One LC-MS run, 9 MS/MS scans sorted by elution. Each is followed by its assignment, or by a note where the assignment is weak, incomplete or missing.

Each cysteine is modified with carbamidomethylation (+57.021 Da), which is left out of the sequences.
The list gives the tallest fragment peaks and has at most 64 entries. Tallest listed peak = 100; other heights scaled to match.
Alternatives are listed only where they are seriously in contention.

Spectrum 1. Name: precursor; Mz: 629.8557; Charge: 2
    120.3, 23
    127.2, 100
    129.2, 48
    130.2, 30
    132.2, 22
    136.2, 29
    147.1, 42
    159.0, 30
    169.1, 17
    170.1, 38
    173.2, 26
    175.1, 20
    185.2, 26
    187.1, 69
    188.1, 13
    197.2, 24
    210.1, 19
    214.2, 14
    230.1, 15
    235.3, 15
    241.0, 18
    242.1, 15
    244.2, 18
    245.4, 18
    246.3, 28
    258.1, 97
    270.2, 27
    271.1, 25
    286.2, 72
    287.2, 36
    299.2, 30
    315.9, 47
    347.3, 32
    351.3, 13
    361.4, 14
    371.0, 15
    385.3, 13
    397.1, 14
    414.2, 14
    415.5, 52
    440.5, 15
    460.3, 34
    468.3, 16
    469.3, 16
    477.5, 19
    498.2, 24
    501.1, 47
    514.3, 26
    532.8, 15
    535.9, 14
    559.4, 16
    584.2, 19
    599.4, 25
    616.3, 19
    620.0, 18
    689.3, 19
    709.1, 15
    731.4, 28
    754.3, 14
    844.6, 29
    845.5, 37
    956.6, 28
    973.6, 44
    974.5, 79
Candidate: unassigned

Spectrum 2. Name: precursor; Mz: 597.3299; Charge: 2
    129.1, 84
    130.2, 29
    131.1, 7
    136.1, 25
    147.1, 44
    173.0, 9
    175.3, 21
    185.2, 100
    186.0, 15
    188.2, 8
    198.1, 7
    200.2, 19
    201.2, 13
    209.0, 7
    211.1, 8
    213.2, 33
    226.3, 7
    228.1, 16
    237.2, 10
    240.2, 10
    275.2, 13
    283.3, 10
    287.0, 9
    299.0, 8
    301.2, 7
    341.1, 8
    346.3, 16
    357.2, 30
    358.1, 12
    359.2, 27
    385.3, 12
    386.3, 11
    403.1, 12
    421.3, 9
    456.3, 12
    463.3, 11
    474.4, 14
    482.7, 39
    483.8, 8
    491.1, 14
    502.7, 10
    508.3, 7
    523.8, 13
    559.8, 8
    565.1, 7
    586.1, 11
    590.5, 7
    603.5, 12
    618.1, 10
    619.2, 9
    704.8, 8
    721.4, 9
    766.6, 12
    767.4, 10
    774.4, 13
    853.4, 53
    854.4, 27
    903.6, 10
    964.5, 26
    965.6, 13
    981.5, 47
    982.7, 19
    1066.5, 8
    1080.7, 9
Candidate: unassigned

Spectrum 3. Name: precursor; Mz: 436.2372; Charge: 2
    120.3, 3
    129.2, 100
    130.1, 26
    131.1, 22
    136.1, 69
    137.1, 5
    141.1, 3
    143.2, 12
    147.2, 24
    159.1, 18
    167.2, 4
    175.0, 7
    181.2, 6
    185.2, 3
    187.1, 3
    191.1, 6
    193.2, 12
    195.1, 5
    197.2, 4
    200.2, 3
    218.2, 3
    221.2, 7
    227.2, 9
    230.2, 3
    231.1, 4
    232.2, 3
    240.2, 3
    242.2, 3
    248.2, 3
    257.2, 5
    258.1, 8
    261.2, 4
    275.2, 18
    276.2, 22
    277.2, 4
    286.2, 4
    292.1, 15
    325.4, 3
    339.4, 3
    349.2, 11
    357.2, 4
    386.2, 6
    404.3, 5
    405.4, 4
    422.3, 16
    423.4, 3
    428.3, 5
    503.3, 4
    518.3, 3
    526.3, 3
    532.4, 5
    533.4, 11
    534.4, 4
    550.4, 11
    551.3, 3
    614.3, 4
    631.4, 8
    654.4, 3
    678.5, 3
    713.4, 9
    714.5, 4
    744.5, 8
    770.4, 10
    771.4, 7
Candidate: TGYQFKK (confidence 0.95)
Assignments: y1-H2O (129.2) | immonium Y (136.1) | y1 (147.2) | y2 (275.2) | b2 (159.1) | y3 (422.3) | y4 (550.4) | y4-NH3 (533.4) | y6 (770.4) | y5 (713.4) | y4-H2O (532.4) | y3-H2O (404.3) | y2-H2O (257.2) | y5 M+1 (714.5) | y4-NH3 M+1 (534.4) | y3 M+1 (423.4) | y4 M+1 (551.3) | b2-H2O (141.1)

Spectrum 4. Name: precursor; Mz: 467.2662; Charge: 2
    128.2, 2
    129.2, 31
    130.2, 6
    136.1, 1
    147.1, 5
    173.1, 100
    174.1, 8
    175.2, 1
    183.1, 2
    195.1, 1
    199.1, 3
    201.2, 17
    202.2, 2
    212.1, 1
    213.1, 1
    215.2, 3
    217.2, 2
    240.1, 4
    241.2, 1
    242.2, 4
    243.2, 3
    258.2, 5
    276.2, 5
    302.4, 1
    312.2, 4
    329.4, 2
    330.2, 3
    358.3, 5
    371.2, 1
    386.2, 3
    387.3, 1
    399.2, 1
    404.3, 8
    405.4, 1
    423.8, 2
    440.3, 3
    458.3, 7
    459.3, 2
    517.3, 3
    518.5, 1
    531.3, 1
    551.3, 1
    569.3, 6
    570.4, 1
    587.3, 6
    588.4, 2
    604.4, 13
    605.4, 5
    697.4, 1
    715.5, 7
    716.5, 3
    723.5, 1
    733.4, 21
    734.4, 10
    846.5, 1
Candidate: SLESLKEK (confidence 0.98)
Assignments: a2 (173.1) | y1-H2O (129.2) | y6 (733.4) | b2 (201.2) | y5 (604.4) | y6 M+1 (734.4) | y3 (404.3) | y6-H2O (715.5) | precursor-H2O 2+ (458.3) | y5-NH3 (587.3) | y5 M+1 (605.4) | y2 (276.2) | y2-H2O (258.2) | y1 (147.1) | b3-H2O (312.2) | y4 (517.3) | b3 (330.2) | y3-H2O (386.2) | y5-NH3 M+1 (588.4) | y3 M+1 (405.4) | y4 M+1 (518.5)

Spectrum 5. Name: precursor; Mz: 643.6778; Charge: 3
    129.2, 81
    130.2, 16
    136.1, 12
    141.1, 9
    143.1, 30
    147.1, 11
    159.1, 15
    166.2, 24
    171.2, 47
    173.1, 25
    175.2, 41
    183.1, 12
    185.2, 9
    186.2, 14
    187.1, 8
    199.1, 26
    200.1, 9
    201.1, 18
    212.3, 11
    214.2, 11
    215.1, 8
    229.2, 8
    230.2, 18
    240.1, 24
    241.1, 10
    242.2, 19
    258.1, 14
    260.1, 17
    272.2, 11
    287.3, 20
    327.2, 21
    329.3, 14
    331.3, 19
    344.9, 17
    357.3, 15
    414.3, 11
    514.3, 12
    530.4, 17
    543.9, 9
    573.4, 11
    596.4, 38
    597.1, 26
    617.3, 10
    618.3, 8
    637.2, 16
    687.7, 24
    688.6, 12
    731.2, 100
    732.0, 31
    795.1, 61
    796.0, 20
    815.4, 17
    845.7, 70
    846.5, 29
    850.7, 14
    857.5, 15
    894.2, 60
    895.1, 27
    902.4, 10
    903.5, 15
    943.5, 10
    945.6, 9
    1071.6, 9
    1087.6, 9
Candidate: unassigned

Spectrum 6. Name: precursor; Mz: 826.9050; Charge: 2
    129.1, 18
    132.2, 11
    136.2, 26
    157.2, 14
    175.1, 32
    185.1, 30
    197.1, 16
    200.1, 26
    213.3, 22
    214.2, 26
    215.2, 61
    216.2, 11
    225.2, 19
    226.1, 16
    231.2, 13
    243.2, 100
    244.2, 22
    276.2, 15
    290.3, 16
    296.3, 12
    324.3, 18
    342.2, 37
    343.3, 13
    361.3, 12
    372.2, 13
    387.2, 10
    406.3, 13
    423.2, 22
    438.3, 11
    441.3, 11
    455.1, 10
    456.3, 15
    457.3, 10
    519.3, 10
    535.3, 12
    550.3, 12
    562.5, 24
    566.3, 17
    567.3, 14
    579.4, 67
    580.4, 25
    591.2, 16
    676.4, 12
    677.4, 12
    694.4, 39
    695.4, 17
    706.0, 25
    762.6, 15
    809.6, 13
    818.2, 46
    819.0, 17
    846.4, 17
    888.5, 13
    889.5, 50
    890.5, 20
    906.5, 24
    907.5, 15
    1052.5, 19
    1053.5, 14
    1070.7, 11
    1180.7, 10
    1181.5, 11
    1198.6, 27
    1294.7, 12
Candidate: not identified

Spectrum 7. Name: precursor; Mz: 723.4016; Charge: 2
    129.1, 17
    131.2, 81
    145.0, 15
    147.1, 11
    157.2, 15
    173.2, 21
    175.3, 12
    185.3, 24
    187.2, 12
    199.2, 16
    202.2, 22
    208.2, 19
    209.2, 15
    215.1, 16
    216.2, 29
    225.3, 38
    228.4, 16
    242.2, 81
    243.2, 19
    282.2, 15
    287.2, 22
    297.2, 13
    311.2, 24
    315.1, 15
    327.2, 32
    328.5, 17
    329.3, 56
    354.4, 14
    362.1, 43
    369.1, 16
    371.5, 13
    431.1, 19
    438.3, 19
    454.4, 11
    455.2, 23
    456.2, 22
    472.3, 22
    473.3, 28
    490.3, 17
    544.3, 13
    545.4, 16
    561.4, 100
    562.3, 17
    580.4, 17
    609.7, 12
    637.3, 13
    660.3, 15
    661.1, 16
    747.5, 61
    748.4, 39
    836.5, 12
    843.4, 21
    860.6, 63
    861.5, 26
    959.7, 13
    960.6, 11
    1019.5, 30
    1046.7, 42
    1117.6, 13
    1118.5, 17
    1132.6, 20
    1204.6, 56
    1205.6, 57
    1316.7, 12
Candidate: unassigned

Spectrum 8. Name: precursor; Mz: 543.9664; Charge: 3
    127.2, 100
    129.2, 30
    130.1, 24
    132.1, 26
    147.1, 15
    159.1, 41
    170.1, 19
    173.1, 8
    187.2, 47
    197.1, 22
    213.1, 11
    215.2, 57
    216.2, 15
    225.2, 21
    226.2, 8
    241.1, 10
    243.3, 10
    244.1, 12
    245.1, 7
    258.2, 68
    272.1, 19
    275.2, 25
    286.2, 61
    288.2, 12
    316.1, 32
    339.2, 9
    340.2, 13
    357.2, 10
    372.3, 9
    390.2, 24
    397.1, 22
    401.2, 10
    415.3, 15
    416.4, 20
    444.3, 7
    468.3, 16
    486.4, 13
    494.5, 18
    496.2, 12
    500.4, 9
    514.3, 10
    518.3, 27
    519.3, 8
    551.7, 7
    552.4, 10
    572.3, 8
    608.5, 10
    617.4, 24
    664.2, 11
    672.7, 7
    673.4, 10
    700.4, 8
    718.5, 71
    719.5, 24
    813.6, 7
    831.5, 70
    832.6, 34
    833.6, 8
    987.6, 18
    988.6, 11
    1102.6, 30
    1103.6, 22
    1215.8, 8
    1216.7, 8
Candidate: unidentified

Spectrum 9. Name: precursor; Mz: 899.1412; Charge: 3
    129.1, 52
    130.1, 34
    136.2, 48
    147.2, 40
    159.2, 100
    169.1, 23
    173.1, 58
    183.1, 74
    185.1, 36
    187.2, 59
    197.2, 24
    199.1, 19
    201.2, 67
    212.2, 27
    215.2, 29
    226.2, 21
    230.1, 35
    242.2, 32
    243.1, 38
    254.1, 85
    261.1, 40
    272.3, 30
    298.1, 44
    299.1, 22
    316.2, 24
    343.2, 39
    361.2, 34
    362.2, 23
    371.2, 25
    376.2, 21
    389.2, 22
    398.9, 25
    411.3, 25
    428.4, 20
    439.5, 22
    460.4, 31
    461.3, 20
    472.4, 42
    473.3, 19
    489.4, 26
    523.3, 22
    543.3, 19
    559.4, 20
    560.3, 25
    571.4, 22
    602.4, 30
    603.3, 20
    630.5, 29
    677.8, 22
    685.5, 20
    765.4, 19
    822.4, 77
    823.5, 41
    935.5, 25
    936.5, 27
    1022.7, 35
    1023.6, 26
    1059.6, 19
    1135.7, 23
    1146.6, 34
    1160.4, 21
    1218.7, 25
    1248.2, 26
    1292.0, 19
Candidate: no confident match

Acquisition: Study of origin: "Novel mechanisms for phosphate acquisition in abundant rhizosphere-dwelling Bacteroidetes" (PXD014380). The sample derives from Flavobacterium sp. 316. Cultures in Minimal A medium (glucose) with 1.4 mM or 50 µM KH2PO4, harvested mid-exponential (~18 h); tryptic peptides, nanoLC reversed phase C18 (PepMap), Orbitrap Fusion, HCD with ion trap MS2, label-free quantification (MaxQuant). Recorded for this sample: strain: DSM2064 (UW101); treatment: phosphate deplete; dose: 50 µM KH2PO4; medium: Minimal A medium with glucose. Proteins were digested with trypsin. MS instrument: Orbitrap Fusion ETD. Expect fragment mass errors of up to 0.5 m/z.